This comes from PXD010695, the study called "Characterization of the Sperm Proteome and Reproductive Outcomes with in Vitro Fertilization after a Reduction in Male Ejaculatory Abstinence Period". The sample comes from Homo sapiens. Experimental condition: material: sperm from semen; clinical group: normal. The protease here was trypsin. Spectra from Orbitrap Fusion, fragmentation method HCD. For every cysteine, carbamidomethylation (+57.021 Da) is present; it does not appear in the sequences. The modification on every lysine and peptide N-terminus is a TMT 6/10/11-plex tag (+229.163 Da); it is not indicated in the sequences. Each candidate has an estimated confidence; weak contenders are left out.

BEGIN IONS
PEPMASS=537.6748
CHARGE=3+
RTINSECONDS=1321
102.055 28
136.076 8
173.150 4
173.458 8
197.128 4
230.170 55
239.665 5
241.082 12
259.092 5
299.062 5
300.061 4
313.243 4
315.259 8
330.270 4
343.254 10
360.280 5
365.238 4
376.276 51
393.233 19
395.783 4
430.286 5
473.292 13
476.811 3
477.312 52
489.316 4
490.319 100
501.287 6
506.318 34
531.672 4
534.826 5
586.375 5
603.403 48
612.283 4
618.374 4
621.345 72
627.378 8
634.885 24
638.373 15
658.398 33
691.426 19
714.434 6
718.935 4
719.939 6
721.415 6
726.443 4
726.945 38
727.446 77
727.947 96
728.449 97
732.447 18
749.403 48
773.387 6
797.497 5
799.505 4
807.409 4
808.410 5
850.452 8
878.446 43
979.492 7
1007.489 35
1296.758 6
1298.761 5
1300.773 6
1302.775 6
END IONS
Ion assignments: 376.28 [y1 +K]; 395.78 [y3++ +GK]; 477.31 [y4++ +Y]; 534.83 [y5++ +D]; 634.89 [y7++ +SL]; 343.25 [b1 +L]; 430.29 [b2 +S]; 658.40 [b4 +LD]; 618.37 [b7++ +YGK]; 315.26 [a1]; 531.67 [p-H2O+++]; 136.08 [imm Y]; 230.17 [whole tag]
What it could be:
  LSLDYGKK 0.99
Elemental formula: C66[13C]12H130N13[15N]3O19
Matched intensity: 21%
Backbone bonds with an ion: 6 of 7
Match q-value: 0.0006
From protein: Tubulin alpha-8 chain (TUBA8, Q9NY65)
Taxon: Homo sapiens
Order taken from the database: G6-K7
Another precursor seems to contribute: YIDQEELNK (3+, m/z 537.30): 490.32 [y2]; 506.32 [b2]; 603.40 [y3]; 621.35 [b3]; 732.45 [y4]; 749.40 [b4]; 878.45 [b5]; 1007.49 [b6]